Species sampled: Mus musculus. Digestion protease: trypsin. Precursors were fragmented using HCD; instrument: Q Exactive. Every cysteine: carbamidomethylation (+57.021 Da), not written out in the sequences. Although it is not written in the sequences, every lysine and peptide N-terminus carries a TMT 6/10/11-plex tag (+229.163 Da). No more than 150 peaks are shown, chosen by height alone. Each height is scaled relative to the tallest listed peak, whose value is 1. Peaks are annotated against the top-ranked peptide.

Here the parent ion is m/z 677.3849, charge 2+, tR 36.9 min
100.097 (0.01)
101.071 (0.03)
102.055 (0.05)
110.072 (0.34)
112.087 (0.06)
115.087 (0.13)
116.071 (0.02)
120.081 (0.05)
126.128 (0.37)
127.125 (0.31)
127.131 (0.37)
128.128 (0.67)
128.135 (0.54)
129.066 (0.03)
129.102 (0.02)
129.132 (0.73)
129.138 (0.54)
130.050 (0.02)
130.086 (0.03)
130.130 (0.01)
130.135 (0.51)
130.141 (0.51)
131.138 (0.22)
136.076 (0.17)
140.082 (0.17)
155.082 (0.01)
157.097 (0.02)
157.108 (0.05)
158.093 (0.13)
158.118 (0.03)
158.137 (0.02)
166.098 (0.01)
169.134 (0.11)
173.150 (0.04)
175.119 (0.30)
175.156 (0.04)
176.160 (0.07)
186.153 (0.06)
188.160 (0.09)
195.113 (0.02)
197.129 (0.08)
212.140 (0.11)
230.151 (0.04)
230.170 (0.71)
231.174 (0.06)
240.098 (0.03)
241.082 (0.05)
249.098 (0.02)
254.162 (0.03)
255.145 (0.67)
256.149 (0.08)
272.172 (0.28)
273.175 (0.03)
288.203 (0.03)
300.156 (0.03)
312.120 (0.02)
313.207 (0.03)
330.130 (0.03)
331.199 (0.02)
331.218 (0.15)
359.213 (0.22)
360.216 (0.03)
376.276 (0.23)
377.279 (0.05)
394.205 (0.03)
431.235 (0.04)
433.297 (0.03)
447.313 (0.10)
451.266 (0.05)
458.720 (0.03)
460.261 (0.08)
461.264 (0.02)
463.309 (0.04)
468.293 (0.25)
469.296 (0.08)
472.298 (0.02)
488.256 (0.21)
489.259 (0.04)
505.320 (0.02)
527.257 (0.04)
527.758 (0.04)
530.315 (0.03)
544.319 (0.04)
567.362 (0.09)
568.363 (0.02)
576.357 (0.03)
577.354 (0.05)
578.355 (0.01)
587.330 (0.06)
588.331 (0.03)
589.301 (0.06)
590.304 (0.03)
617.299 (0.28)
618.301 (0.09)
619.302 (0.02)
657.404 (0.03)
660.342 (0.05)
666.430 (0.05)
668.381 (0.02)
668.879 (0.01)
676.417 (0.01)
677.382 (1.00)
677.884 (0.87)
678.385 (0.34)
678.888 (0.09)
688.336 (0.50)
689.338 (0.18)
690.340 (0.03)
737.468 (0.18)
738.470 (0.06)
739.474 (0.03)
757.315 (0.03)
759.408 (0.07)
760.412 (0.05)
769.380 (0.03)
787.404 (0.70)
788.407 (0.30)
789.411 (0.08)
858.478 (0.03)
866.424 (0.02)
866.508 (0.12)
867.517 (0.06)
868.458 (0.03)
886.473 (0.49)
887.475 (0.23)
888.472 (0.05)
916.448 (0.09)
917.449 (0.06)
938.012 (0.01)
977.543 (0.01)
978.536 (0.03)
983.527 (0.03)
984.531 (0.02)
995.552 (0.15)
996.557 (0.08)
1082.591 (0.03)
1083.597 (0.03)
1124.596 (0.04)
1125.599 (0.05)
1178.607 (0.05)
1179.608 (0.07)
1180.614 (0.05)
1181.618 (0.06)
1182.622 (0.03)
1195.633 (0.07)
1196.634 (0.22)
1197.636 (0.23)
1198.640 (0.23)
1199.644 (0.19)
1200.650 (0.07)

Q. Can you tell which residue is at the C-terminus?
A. Arginine [R].

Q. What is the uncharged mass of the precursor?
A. Mass (neutral) 1352.755 Da, computed as (m/z − 1.00728) × 2.

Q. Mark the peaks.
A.
102.055 imm. E
112.087 imm. R-NH3
126.128 tag reporter
127.125 tag reporter
127.131 tag reporter
128.128 tag reporter
128.135 tag reporter
129.132 tag reporter
129.138 tag reporter
130.130 tag reporter
130.135 tag reporter
130.141 tag reporter
131.138 tag reporter
157.108 y1-H2O
158.093 y1-NH3
169.134 internal-VP-CO
175.119 y1
197.129 internal-VP
230.170 whole tag
231.174 whole tag isotope
254.162 y2-H2O
255.145 y2-NH3
256.149 y2-NH3 isotope
272.172 y2
273.175 y2 isotope
300.156 internal-EAV
312.120 internal-EEA-H2O
330.130 internal-EEA
331.218 a1
359.213 b1
360.216 b1 isotope
451.266 y4-NH3
460.261 a2
461.264 a2 isotope
468.293 y4
469.296 y4 isotope
488.256 b2
489.259 b2 isotope
567.362 y5
568.363 y5 isotope
589.301 a3
590.304 a3 isotope
617.299 b3
618.301 b3 isotope
619.302 b3 2nd isotope
660.342 a4
666.430 y6
668.381 precursor-H2O++
668.879 precursor-H2O++ isotope
677.382 precursor++
677.884 precursor++ isotope
678.385 precursor++ 2nd isotope
678.888 precursor++ 3rd isotope
688.336 b4
689.338 b4 isotope
690.340 b4 2nd isotope
737.468 y7
738.470 y7 isotope
739.474 y7 2nd isotope
759.408 a5
760.412 a5 isotope
787.404 b5
788.407 b5 isotope
789.411 b5 2nd isotope
858.478 a6
866.508 y8
867.517 y8 isotope
868.458 b6-H2O
886.473 b6
887.475 b6 isotope
888.472 b6 2nd isotope
977.543 y9-H2O
983.527 b7
984.531 b7 isotope
995.552 y9
996.557 y9 isotope
1082.591 b8
1083.597 b8 isotope

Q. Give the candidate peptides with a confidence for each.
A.
  EEEAVVPVPR (prob. 99%)